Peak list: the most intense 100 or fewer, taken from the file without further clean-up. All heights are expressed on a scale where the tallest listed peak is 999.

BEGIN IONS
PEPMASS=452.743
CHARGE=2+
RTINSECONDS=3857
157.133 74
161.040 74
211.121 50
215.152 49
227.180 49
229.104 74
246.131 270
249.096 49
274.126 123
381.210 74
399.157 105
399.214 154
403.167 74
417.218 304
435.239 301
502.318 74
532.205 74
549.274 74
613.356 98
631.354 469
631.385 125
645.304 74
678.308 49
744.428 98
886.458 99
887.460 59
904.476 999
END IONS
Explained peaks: 502.318: y4 | 631.354: y5 +E | 274.126: b2 +C(cam)L | 403.167: b3 +E | 532.205: b4 +E | 613.356: y5-H2O | 246.131: a2 | 904.476: prec
Sequences that fit:
1. C(cam)LEEILK (95%)
Calculated mass: 903.4736 Da
Cleavages seen: 3 of 6
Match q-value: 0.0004
From protein: Coronin (D915_002929, A0A4E0RC47)
Location: 505-511
Organism: Fasciola hepatica

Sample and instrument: Sample source (organism): Fasciola hepatica. Sample details: material: extracellular vesicles from excretory-secretory products; time: adult stage, 5 h culture; extract: gravity flow dialysis isolation. enzyme=trypsin.